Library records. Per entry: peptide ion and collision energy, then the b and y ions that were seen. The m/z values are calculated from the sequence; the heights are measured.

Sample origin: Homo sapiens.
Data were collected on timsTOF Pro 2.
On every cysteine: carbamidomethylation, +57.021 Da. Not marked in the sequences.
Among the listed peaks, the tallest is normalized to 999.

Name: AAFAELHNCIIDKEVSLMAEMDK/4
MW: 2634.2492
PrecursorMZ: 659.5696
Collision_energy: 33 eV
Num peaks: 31
262.140 301 y2
290.150 280 b3
361.187 259 b4
393.180 365 y3
419.196 344 y7^2
490.230 298 b5
512.246 220 y9^2
522.223 992 y4
593.260 910 y5
603.314 276 b6
640.815 475 y11^2
678.324 298 b12^2
724.300 999 y6
740.373 216 b7
754.870 312 y13^2
806.893 347 b14^2
811.412 244 y14^2
837.384 174 y7
856.427 354 b15^2
891.428 248 y15^2
924.417 273 y8
948.449 124 y16^2
956.485 330 b17^2
1014.446 181 b9
1016.979 418 y17^2
1023.485 287 y9
1073.521 188 y18^2
1138.042 305 y19^2
1152.527 269 y10
1173.561 259 y20^2
1395.649 35 y12

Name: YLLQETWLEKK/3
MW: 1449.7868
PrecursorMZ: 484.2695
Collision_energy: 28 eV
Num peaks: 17
275.208 457 y2
277.155 542 b2
390.239 361 b3
404.250 552 y3
517.334 427 y4
518.297 668 b4
531.285 562 y8^2
587.827 512 y9^2
644.369 427 y10^2
647.340 311 b5
703.414 286 y5
748.388 296 b6
804.461 999 y6
933.504 487 y7
934.467 261 b7
1061.563 808 y8
1174.647 311 y9

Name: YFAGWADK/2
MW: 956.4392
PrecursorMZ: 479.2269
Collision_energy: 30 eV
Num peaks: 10
262.140 133 y2
311.139 49 b2
333.177 177 y3
439.198 52 b4
519.256 122 y4
576.278 247 y5
625.277 12 b5
647.315 999 y6
696.314 22 b6
794.383 80 y7

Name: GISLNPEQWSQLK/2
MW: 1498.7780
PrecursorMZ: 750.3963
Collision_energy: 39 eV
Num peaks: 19
258.145 50 b3
260.197 93 y2
371.229 55 b4
388.255 102 y3
475.287 255 y4
485.272 106 b5
582.325 35 b6
661.367 127 y5
711.367 54 b7
789.425 140 y6
839.426 62 b8
918.468 208 y7
1015.521 999 y8
1025.505 28 b9
1112.537 35 b10
1129.564 180 y9
1240.596 28 b11
1242.648 16 y10
1329.680 79 y11

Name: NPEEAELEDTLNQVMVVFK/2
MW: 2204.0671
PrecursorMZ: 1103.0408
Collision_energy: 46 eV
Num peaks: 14
341.146 301 b3
470.188 477 b4
492.318 301 y4
541.225 431 b5
623.359 471 y5
670.268 494 b6
722.427 255 y6
783.352 556 b7
912.395 999 b8
1027.422 216 b9
1128.469 613 b10
1178.660 255 y10
1293.687 238 y11
1582.723 108 b14

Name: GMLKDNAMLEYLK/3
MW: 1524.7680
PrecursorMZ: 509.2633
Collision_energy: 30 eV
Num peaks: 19
260.197 305 y2
365.681 220 b7^2
423.260 440 y3
430.248 179 b4
545.275 226 b5
552.303 999 y4
612.818 519 y10^2
659.318 448 b6
665.387 384 y5
669.360 498 y11^2
730.355 445 b7
796.427 278 y6
861.396 123 b8
867.464 114 y7
974.480 199 b9
981.507 152 y8
1096.534 70 y9
1103.522 114 b10
1224.629 164 y10

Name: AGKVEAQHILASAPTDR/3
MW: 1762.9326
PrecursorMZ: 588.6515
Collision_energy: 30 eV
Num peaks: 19
356.229 563 b4
391.194 670 y3
411.217 999 b8^2
488.246 503 y4
540.793 597 y10^2
556.309 644 b6
559.283 148 y5
559.819 355 b11^2
638.854 811 b13^2
646.315 550 y6
684.367 409 b7
704.863 335 y13^2
717.353 148 y7
754.397 537 y14^2
821.426 362 b8
830.437 986 y8
943.521 637 y9
1047.595 369 b10
1080.580 422 y10

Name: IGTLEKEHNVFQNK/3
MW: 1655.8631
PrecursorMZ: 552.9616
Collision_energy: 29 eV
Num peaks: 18
375.201 216 y6^2
389.214 227 y3
443.730 834 y7^2
511.767 716 b9^2
536.283 494 y4
635.351 968 y5
636.820 453 y10^2
693.362 664 y11^2
698.865 293 b12^2
743.886 319 y12^2
749.394 283 y6
755.886 664 b13^2
771.425 129 b7
772.397 999 y13^2
886.453 458 y7
908.484 175 b8
1015.496 515 y8
1143.591 211 y9

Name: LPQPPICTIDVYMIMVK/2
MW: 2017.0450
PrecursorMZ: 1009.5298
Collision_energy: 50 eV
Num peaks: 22
246.181 293 y2
339.203 539 b3
377.222 355 y3
436.255 460 b4
490.306 348 y4
533.308 286 b5
621.346 222 y5
646.392 443 b6
784.410 430 y6
806.423 443 b7
883.478 999 y7
907.471 235 b8
998.505 256 y8
1020.555 317 b9
1111.589 130 y9
1135.582 181 b10
1212.637 218 y10
1234.650 147 b11
1372.667 283 y11
1397.713 160 b12
1582.804 136 y13
1679.857 303 y14

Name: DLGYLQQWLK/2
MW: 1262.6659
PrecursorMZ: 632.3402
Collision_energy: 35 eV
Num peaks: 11
229.118 198 b2
286.140 385 b3
446.276 219 y3
449.203 337 b4
562.287 357 b5
574.335 590 y4
702.393 999 y5
815.477 645 y6
978.541 222 y7
1004.484 264 b8
1035.562 597 y8

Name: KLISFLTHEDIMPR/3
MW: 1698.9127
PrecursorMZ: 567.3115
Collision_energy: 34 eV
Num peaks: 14
272.172 465 y2
355.270 581 b3
449.216 819 y7^2
499.740 621 y8^2
516.296 52 y4
629.816 842 y10^2
631.323 645 y5
673.332 430 y11^2
729.874 558 y12^2
760.366 999 y6
803.503 285 b7
897.425 517 y7
998.472 389 y8
1111.556 261 y9

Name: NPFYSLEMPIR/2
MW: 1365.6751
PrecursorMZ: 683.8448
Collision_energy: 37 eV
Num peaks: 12
359.171 438 b3
385.256 497 y3
516.296 349 y4
522.235 656 b4
609.267 686 b5
645.339 514 y5
722.351 372 b6
758.423 715 y6
845.455 680 y7
851.393 272 b7
1008.518 999 y8
1155.587 378 y9

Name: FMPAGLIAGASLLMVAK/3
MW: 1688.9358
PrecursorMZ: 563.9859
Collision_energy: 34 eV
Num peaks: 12
317.218 736 y3
448.259 547 y4
504.228 421 b5
561.343 337 y5
617.312 536 b6
674.427 799 y6
730.396 526 b7
761.459 999 y7
832.496 715 y8
889.518 621 y9
960.555 505 y10
1073.639 852 y11

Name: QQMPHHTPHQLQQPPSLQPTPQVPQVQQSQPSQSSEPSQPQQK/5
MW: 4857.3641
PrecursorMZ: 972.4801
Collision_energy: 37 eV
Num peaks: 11
500.283 773 y4
558.270 702 y10^2
714.342 726 y13^2
778.371 562 y14^2
796.381 999 b13^2
812.426 695 y7
1028.501 515 y9
1057.521 500 b18^2
1112.035 835 y20^2
1156.571 531 b20^2
1274.125 726 y23^2